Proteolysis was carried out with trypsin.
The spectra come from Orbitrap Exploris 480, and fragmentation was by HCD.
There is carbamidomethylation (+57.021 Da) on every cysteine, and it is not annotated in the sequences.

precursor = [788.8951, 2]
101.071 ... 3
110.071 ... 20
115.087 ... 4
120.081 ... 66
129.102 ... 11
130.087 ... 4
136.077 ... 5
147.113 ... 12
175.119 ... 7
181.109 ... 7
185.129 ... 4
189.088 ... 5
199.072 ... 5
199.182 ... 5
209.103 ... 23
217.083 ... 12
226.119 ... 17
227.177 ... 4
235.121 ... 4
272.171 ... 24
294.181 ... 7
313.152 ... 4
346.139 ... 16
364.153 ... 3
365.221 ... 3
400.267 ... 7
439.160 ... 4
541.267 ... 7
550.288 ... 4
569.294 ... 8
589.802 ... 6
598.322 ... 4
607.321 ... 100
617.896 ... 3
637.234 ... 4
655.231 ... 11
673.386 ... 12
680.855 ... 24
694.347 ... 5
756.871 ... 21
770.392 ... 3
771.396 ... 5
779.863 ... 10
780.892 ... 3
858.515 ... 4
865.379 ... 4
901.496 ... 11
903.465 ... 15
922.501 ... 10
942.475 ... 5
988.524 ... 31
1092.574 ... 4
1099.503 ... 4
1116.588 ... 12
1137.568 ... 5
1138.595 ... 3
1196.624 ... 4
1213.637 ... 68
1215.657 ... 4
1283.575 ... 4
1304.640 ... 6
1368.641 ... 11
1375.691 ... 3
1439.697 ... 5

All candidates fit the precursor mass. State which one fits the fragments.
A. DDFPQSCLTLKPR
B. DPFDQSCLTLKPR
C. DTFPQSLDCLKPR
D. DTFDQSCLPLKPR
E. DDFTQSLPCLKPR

C fits best. How many b and y ions does each candidate match? 3 for A, 3 for B, 12 for C, 8 for D and 4 for E.

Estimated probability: 99%
Interpreted peaks: 101.07 is Imm-Q, 120.08 is Imm-F, 175.12 is y1, 189.09 is a2, 199.07 is b2-H2O, 217.08 is b2, 226.12 is PQ internal, 272.17 is y2, 313.15 is PQS internal, 346.14 is b3-H2O, 364.15 is b3, 400.27 is y3, 541.27 is PQSLD internal, 550.29 is y9-NH3(2+), 598.32 is y10-H2O(2+), 607.32 is y10(2+), 673.39 is y5, 680.86 is y11(2+), 770.39 is y6-H2O, 901.50 is y7, 988.52 is y8, 1116.59 is y9, 1196.62 is y10-NH3, 1213.64 is y10
Likely interfering peptide: HADDSEPLSM(ox)LAFK/2 at m/z 788.87, with 147.11 is y1, 209.10 is b2, 294.18 is y2, 365.22 is y3, 439.16 is b4, 655.23 is b6, 1368.64 is y12